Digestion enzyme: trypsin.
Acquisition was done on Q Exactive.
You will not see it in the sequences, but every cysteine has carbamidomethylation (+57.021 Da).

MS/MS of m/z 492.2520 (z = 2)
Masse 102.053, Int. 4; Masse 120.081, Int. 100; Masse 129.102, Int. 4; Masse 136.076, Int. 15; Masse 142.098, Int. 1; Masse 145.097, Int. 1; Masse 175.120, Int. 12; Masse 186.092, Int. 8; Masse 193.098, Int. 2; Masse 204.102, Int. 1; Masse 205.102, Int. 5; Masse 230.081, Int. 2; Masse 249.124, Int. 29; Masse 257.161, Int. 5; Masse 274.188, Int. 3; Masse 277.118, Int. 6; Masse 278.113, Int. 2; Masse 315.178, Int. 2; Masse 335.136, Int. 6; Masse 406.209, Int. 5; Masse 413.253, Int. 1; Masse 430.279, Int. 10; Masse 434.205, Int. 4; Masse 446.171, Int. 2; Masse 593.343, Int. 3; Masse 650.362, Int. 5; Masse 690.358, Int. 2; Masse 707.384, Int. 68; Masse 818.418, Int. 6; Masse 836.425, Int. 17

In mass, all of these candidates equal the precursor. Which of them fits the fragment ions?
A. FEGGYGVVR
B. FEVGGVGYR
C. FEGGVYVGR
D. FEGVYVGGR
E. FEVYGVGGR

Choose A, FEGGYGVVR.

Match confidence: very high
Fragment annotation: 120.081 Imm-F, 136.076 Imm-Y, 175.120 y1, 249.124 a2, 257.161 y2-NH3, 274.188 y2, 277.118 b2, 278.113 internal GGY, 335.136 internal GGYG, 413.253 y4-NH3, 430.279 y4, 593.343 y5, 650.362 y6, 690.358 y7-NH3, 707.384 y7, 818.418 y8-H2O, 836.425 y8